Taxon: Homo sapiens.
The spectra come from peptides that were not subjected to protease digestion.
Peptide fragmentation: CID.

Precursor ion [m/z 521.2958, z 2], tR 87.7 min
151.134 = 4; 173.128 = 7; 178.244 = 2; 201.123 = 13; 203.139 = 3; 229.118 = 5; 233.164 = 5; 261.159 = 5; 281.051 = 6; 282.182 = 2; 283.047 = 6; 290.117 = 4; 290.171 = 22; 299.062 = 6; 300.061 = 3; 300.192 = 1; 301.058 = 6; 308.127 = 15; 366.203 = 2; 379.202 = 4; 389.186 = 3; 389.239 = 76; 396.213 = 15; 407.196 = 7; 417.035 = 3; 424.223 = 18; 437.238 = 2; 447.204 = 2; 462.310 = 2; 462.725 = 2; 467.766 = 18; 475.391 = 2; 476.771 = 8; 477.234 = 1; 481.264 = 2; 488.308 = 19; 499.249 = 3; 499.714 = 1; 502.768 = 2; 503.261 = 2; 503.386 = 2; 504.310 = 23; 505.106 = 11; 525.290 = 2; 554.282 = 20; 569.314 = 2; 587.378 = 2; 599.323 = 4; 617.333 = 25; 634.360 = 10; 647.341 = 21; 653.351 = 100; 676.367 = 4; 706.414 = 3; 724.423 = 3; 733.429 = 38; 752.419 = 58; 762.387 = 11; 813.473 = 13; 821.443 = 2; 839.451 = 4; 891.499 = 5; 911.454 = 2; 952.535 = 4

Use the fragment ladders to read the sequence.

Taking the precursor at m/z 521.2958 with its charge of 2+, we get a neutral mass of 1040.577 Da.

y-ion series, C-terminus onward, starting at 19.018 (water plus a proton):
y2 203.139: +184.121 = a gap consistent with A + L/I
y3 290.171: +87.032 = S
y4 389.239: +99.068 = V
y5 488.308: +99.069 = V
y6 587.378: +99.070 = V
y8 813.473: +226.095 = a gap consistent with E + P
Last y ion to MH+: 228.11 = a gap consistent with D + L/I, or E + V, or M + P

The b series goes from the N-terminus, and its starting value is a proton (1.007):
b2 229.118: +228.111 = a gap consistent with D + L/I, or E + V, or M + P
b 554.282: +325.164 = a gap (residues unknown)
b 653.351: +99.069 = V
b 752.419: +99.068 = V
b 839.451: +87.032 = S
b 952.535: +113.084 = L/I
Delta (MH+ - H2O - last b): 71.04 = A

Reading, N- to C-terminus: {228.111}{226.095}VVVSLA (unresolved stretches are given as masses). L is written for L/I.

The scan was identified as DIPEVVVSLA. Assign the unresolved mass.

DI weighs 228.111, for the gap of 228.111.
PE weighs 226.095, for the gap of 226.095.
Whole peptide: calculated 1040.575 Da, measured 1040.577.

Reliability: 99%
Fragment assignments: {"a2": 201.123, "y2": 203.139, "b2": 229.118, "int VSL-H2O": 282.182, "y3": 290.171, "int VSL": 300.192, "y4": 389.239, "y5": 488.308, "b5": 554.282, "y6": 587.378, "b6": 653.351, "a7": 724.423, "b7": 752.419, "y8": 813.473, "b8-H2O": 821.443, "b8": 839.451, "b9": 952.535}